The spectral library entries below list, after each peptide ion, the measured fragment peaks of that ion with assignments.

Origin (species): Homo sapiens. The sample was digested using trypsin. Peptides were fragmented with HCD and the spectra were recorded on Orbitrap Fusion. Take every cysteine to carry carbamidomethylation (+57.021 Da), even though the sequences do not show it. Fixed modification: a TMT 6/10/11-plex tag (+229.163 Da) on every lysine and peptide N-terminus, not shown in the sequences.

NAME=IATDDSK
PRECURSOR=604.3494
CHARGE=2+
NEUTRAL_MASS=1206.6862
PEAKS
[133.043,69],
[161.727,17],
[169.133,61],
[173.149,38],
[175.118,37],
[175.155,55],
[186.152,21],
[188.159,60],
[218.678,17],
[226.270,154],
[229.164,24],
[230.170,1000] cleaved tag,
[236.042,17],
[248.182,22],
[313.240,23],
[315.258,216] a1,
[317.201,23],
[342.266,21],
[343.253,187] b1,
[345.194,39],
[376.276,139] y1,
[386.294,24] a2,
[414.289,117] b2,
[447.312,38],
[463.307,317] y2,
[514.275,23],
[515.332,40] b3,
[546.252,29],
[547.266,30],
[578.336,159] y3,
[582.327,32],
[594.855,27],
[595.342,32] p-H2O(2+),
[630.367,135] b4,
[631.360,23],
[633.285,32],
[664.360,82],
[673.400,21],
[693.356,73] y4,
[745.390,214] b5,
[763.428,22],
[765.326,24],
[794.409,108] y5,
[832.417,49] b6,
[850.431,63],
[862.348,23],
[865.446,264] y6,
[866.439,58],
[961.529,28],
[978.537,107],
[1031.568,42],
[1032.547,49],
[1033.548,74],
[1049.562,148],
[1050.569,371],
[1054.550,24]
//
How sure: 99%

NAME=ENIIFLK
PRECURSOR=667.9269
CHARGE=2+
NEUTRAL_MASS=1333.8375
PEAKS
[120.081,340] imm(F),
[136.075,206],
[158.092,70],
[173.150,59],
[175.119,306],
[183.149,61],
[185.092,71],
[185.164,60],
[187.143,54],
[188.160,70],
[195.077,57],
[199.107,52],
[212.103,59],
[213.086,153],
[215.139,54],
[217.082,111],
[226.270,90],
[230.170,1000] cleaved tag,
[242.148,74],
[248.180,267],
[269.123,113],
[286.147,93],
[287.132,65],
[288.117,65],
[304.160,117],
[317.202,55],
[329.238,64],
[331.216,162] a1,
[359.212,250] b1,
[376.277,358] y1,
[380.155,69],
[432.266,236],
[471.313,78],
[473.253,243] b2,
[489.361,95] y2,
[511.272,102],
[517.361,86],
[523.343,95],
[545.351,405],
[558.344,187] a3,
[581.311,71],
[586.338,280] b3,
[607.290,83],
[609.306,328],
[626.297,82],
[636.427,191] y3,
[639.420,79],
[658.434,189],
[690.346,82],
[694.394,53],
[699.423,245] b4,
[700.418,74],
[720.374,106],
[722.391,230],
[749.514,137] y4,
[803.397,88],
[812.500,76],
[846.496,72] b5,
[959.571,59] b6,
[1152.549,69],
[1176.714,55],
[1177.729,109],
[1179.726,134],
[1180.728,144]
//
How sure: 99%